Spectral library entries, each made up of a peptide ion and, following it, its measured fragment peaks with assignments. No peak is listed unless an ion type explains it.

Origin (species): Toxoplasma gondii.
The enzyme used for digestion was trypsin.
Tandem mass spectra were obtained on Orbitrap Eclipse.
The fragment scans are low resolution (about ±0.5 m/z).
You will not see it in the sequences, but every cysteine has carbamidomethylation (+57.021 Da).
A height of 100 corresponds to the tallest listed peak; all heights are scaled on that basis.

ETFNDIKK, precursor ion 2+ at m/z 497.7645
BEGIN PEAKS
489.03: 100 = precursor-H2O 2+,
120.14: 67 = immonium F,
764.49: 39 = y6,
617.45: 34 = y5,
129.17: 32 = y1-H2O,
147.18: 28 = y1,
275.26: 23 = y2,
382.99: 23 = y6 2+,
765.50: 22 = y6 13C,
589.29: 20 = b5-H2O,
503.43: 20 = y4,
388.34: 16 = y3,
203.15: 16 = a2,
213.14: 15 = b2-H2O,
433.44: 15 = y7 2+,
600.44: 14 = y5-NH3,
360.20: 10 = b3-H2O,
102.14: 9 = a1,
231.15: 9 = b2,
747.49: 6 = y6-NH3,
601.42: 6 = y5-NH3 13C,
865.57: 6 = y7,
257.28: 5 = y2-H2O,
86.17: 5 = immonium L/I,
504.43: 4 = y4 13C,
474.32: 4 = b4-H2O,
485.39: 4 = y4-H2O,
389.36: 3 = y3 13C,
599.49: 3 = y5-H2O,
748.51: 3 = y6-NH3 13C,
607.32: 2 = b5,
361.19: 2 = b3-H2O 13C
END PEAKS
P(correct): 99%

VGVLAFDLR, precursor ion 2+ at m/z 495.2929
BEGIN PEAKS
86.00: 100 = immonium L/I,
621.44: 80 = y5,
288.19: 34 = y2,
890.70: 34 = y8,
129.16: 32 = a2,
120.00: 31 = immonium F,
175.11: 26 = y1,
256.23: 24 = b3,
734.51: 22 = y6,
550.38: 21 = y4,
386.25: 8 = y3-NH3,
533.32: 8 = y4-NH3,
403.26: 8 = y3
END PEAKS
P(correct): 99%

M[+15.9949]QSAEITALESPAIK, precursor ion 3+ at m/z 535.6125
BEGIN PEAKS
644.45: 100 = y6,
563.30: 78 = b5,
757.50: 68 = y7,
515.45: 62 = y5,
428.34: 58 = y4,
380.33: 55 = b7-H2O 2+,
828.64: 49 = y8,
645.44: 37 = y6 13C,
276.15: 37 = b2,
758.47: 36 = y7 13C,
564.30: 29 = b5 13C,
676.46: 25 = b6,
147.13: 24 = y1,
516.34: 23 = y5 13C,
659.38: 22 = b6-NH3,
626.43: 21 = y6-H2O,
829.59: 21 = y8 13C,
434.27: 21 = b4,
389.24: 21 = b7 2+,
243.22: 18 = y2-NH3,
429.33: 17 = y4 13C,
331.26: 14 = y3,
379.28: 13 = y7 2+,
363.16: 12 = b3,
481.31: 12 = b9 2+
END PEAKS
P(correct): 99%

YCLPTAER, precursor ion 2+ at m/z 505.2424
BEGIN PEAKS
573.36: 100 = y5,
686.47: 49 = y6,
324.12: 30 = b2,
574.33: 23 = y5 13C,
86.09: 21 = immonium L/I,
687.38: 15 = y6 13C,
296.16: 11 = a2,
175.19: 10 = y1,
307.12: 10 = b2-NH3,
287.25: 9 = y5 2+ or y2-NH3,
846.43: 8 = y7,
847.56: 5 = y7 13C,
476.25: 3 = y4,
375.30: 3 = y3
END PEAKS
P(correct): 99%

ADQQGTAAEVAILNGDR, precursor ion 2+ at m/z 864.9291
BEGIN PEAKS
1057.57: 100 = y10,
986.68: 71 = y9,
758.67: 69 = y7,
1128.74: 66 = y11,
574.35: 61 = y5,
1286.87: 59 = y13,
857.62: 59 = y8,
175.12: 57 = y1,
1287.90: 54 = y13 13C,
687.69: 43 = y6,
829.54: 42 = y16 2+,
987.56: 41 = y9 13C,
315.15: 38 = b3,
461.36: 38 = y4,
500.26: 34 = b5,
715.34: 33 = a8,
1129.78: 33 = y11 13C
END PEAKS
P(correct): 99%

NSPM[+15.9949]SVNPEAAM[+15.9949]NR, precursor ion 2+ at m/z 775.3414
BEGIN PEAKS
804.41: 100 = y7,
675.08: 76 = y12 2+,
918.53: 72 = y8,
805.42: 36 = y7 13C,
919.49: 26 = y8 13C,
1104.61: 25 = y10,
578.28: 18 = y5,
1017.54: 15 = y9,
1105.58: 14 = y10 13C,
175.14: 11 = y1,
507.34: 10 = y4,
632.37: 10 = b6,
707.40: 9 = y6,
436.23: 9 = y3,
500.28: 9 = y9-H2O 2+,
614.43: 9 = b6-H2O,
766.37: 8 = precursor-H2O 2+,
516.34: 6 = b5-NH3,
299.18: 6 = b3,
1251.73: 6 = y11,
202.05: 5 = b2,
429.23: 5 = b4-NH3,
446.17: 5 = b4,
174.13: 5 = a2
END PEAKS
P(correct): 99%